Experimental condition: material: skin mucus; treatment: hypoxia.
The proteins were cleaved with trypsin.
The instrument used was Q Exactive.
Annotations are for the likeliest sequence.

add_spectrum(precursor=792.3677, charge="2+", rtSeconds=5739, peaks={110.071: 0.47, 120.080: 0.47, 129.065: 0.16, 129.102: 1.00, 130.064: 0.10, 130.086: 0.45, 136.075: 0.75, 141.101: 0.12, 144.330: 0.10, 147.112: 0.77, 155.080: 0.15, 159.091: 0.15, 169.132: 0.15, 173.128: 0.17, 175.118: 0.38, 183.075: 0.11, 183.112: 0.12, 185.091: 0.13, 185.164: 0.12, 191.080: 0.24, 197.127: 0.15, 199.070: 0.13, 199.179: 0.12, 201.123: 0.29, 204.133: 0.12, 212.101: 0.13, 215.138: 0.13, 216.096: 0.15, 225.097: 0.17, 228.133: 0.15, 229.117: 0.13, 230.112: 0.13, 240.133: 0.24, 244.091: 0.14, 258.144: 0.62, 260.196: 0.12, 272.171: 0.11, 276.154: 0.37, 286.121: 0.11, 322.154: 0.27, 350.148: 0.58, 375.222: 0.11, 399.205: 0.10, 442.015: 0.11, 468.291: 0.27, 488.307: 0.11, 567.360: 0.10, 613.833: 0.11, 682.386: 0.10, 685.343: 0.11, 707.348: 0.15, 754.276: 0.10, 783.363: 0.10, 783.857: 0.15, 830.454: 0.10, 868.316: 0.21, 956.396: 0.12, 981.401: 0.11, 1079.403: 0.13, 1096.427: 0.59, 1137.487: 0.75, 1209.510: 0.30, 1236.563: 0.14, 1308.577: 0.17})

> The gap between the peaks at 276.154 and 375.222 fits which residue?
Measured gap 99.068 versus residue mass 99.068: a match to valine (V).

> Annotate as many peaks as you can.
110.071: immonium H
120.080: immonium F
129.102: y1-18
130.086: y1-17
147.112: y1
258.144: y2-18
276.154: y2
375.222: y3
488.307: y4
754.276: b6
783.363: precursor-18^2+
783.857: precursor-17^2+
830.454: y7
868.316: b7
981.401: b8
1079.403: b9-17
1096.427: b9
1209.510: b10
1308.577: b11

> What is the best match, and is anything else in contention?
[-17.0265]-QFDQDHNLDLVEK 0.99

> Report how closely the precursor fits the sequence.
The theoretical value, m/z 792.3705, yields a relative error of -3.5 ppm.

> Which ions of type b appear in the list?
b6, b7, b8, b9, b10 and b11.

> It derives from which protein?
Rho GTPase-activating protein 35 (ARHGAP35, A0A671W3B9), residues 1316 to 1328.

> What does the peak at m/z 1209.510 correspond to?
You are looking at b10 at m/z 1209.510, which corresponds to the first 10 residues (QFDQDHNLDL), charge 1+.